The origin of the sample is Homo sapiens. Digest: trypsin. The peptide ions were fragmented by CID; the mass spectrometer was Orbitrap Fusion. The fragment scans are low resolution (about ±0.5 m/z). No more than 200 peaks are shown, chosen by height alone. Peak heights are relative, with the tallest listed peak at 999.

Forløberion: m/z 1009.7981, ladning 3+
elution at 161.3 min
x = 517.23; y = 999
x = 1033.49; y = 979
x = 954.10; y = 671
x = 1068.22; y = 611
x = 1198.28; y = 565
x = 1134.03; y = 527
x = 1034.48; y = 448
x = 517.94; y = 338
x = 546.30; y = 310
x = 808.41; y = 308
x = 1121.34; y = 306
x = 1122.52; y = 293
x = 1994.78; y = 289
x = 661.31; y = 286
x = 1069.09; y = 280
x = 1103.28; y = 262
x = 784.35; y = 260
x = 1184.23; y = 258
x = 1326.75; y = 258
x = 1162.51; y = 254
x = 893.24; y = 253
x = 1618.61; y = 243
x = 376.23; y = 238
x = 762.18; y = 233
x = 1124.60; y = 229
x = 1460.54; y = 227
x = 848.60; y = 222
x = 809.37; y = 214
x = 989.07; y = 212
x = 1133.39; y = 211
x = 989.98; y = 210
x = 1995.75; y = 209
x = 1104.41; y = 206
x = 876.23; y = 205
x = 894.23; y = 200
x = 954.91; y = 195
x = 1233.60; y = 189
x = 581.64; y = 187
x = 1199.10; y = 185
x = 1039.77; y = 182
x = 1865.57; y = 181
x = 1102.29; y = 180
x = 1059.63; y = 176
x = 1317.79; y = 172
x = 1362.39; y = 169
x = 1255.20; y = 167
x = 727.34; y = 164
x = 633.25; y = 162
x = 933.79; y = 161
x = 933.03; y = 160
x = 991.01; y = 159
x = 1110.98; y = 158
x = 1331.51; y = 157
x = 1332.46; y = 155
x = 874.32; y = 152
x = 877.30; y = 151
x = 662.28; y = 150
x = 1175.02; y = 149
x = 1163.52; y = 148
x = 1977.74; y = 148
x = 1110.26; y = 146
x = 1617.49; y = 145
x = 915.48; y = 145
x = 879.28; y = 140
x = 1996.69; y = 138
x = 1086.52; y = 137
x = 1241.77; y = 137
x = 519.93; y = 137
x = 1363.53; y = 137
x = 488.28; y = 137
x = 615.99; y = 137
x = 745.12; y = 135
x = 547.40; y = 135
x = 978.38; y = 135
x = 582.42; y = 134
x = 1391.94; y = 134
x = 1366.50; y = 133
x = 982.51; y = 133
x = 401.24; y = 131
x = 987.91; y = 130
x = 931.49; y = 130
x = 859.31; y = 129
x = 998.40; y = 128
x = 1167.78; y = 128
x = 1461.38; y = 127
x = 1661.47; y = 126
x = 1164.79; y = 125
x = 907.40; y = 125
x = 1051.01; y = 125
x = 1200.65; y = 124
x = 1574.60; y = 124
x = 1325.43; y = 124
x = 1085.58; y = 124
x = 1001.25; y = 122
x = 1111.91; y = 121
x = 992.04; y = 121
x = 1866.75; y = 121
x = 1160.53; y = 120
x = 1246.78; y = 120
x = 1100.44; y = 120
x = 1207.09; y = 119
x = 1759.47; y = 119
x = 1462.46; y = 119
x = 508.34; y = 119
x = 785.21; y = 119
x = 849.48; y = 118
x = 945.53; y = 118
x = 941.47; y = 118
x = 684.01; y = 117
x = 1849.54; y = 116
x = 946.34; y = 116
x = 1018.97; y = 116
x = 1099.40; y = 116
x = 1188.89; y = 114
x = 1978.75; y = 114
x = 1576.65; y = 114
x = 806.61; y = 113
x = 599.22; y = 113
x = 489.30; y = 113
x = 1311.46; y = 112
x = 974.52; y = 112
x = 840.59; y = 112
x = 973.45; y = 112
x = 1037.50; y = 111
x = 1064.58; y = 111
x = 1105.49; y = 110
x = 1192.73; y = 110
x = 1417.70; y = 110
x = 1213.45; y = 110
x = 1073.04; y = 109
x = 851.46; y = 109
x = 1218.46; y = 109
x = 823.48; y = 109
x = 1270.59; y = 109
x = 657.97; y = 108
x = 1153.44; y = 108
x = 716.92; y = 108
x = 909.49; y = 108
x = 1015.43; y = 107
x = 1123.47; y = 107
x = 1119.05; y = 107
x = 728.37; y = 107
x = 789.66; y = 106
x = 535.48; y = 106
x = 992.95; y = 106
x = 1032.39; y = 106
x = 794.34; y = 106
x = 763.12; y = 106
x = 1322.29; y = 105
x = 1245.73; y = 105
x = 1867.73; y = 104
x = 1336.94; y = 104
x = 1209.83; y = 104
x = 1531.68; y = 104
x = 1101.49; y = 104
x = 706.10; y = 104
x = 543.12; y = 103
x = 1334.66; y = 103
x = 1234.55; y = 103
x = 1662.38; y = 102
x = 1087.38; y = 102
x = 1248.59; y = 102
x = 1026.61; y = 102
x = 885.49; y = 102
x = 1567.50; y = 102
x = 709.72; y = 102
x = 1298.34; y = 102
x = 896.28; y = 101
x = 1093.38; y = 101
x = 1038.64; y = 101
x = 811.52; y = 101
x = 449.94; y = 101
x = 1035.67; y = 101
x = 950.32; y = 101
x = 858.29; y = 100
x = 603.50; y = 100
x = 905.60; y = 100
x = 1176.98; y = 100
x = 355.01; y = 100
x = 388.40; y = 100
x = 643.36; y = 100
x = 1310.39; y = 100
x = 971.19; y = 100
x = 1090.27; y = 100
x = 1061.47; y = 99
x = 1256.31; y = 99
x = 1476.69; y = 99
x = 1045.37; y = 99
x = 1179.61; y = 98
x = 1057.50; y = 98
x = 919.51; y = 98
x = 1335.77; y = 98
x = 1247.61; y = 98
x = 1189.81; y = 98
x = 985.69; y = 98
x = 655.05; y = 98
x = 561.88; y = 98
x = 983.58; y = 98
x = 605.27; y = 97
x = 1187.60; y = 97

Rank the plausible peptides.
NMNC[+57.0215]IEMGGNPLENSGFEPGAFDGLK[+229.1629] (99%)

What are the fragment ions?
376.23 → y1
489.30 → y2
517.23 → y8++
546.30 → y3
547.40 → y3 iso1
633.25 → b5
643.36 → y4-H2O
661.31 → y4
662.28 → y4 iso1
762.18 → b6
763.12 → b6 iso1
784.35 → y13++
808.41 → y5
876.23 → b7-NH3
893.24 → b7
905.60 → y15++
950.32 → b8
954.10 → y16++
1033.49 → y8
1034.48 → y8 iso1
1068.22 → y19++
1103.28 → b10-H2O
1104.41 → b10-H2O iso1
1121.34 → b10
1134.03 → y20++
1162.51 → y9
1163.52 → y9 iso1
1198.28 → y21++
1218.46 → b11
1331.51 → b12
1332.46 → b12 iso1
1334.66 → y23++
1460.54 → b13
1461.38 → b13 iso1
1574.60 → b14
1994.78 → b18
1995.75 → b18 iso1